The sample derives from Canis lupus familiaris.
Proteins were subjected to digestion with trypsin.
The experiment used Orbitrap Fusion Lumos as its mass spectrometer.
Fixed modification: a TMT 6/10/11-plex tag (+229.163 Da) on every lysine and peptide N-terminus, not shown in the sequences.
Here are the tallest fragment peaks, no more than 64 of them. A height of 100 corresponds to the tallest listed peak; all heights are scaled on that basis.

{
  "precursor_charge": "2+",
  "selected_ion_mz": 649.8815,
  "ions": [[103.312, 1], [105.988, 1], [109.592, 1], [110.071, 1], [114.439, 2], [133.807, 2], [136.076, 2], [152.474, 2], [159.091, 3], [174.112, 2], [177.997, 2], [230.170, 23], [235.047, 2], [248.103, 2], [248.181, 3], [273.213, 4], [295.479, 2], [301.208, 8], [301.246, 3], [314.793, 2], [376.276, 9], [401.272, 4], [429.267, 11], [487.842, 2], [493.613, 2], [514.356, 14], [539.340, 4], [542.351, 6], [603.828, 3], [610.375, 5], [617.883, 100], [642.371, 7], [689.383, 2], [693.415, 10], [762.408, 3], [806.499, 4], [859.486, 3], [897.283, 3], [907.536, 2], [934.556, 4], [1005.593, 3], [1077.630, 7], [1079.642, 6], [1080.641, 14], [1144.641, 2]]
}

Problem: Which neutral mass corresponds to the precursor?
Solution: 1297.748 Da [(m/z − 1.00728) × 2].

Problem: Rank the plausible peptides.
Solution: {"AQIM(ox)AYK": "confident, 99%"}

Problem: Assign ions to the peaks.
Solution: 617.883 (precursor-CH4SO++); 230.170 (cleaved tag); 514.356 (a(3)); 429.267 (b(2)); 693.415 (y(4)-CH4SO); 376.276 (y(1)); 301.208 (b(1)); 542.351 (b(3)); 610.375 (y(3)); 806.499 (y(5)-CH4SO); 539.340 (y(2)); 273.213 (a(1)); 401.272 (a(2)); 934.556 (y(6)-CH4SO); 859.486 (b(6)-CH4SO); 689.383 (b(4)); 136.076 (Imm-Y)

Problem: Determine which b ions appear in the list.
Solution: b1, b2, b3 and b4.

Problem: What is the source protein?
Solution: SWI/SNF related BAF chromatin remodeling complex subunit ATPase 4 (SMARCA4, A0A8C0T0C2), residues 182 to 188.

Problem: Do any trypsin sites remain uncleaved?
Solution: There are none.

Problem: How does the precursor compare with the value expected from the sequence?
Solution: Against the calculated m/z of 649.8808, the error is +1.1 ppm.